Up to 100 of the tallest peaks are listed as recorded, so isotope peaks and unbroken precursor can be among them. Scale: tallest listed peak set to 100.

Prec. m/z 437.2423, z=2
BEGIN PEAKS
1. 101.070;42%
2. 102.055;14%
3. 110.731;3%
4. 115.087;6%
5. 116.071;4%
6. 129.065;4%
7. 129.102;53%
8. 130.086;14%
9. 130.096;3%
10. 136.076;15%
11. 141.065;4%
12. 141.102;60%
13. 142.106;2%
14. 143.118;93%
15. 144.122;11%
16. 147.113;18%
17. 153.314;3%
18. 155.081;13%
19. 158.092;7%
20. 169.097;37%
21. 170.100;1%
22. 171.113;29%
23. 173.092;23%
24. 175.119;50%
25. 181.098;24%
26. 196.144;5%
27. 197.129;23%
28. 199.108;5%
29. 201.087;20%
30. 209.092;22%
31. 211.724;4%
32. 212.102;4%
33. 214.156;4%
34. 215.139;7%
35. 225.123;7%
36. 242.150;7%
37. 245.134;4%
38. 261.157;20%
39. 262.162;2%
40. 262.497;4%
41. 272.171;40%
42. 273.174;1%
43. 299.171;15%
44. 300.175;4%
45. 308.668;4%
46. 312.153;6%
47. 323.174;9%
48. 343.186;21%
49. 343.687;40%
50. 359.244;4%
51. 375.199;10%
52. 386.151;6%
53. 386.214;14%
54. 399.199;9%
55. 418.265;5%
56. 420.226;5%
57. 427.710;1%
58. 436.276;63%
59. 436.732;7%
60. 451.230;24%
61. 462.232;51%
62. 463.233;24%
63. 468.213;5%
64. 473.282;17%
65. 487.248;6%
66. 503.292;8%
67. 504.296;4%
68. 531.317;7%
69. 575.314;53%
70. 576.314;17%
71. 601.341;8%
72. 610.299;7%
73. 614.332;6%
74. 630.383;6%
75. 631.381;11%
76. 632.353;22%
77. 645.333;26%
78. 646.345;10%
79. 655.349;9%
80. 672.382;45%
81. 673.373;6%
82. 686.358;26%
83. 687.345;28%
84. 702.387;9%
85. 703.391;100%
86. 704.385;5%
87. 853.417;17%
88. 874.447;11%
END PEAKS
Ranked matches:
1. GLQISNNK (0.99)
Modified residues: none; Formula: C36H64N12O13; Monoisotopic mass: 872.4716 Da; Cleavages seen: 6 of 7; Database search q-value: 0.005; Source protein: Uncharacterized protein, isoform B (Dmel\CG15824, Q9VPV1); Position in protein: 209-216; Order not fixed by the main ion series: G1-L2
Ions assigned:
mz,ion
101.070,Q immonium
129.102,y1-H2O
130.086,y1-NH3
143.118,a2
144.122,a2 iso1
147.113,y1
171.113,b2
261.157,y2
262.162,y2 iso1
299.171,b3
300.175,b3 iso1
343.186,y6-H2O^2
375.199,y3
462.232,y4
463.233,y4 iso1
575.314,y5
576.314,y5 iso1

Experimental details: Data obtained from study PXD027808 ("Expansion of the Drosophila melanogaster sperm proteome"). The sample material stems from Drosophila melanogaster. Sample details: strain: w1118; material: sperm from seminal vesicles; time: 7 days old; medium: cornmeal medium. The protease here was trypsin. MS/MS acquired on Q Exactive.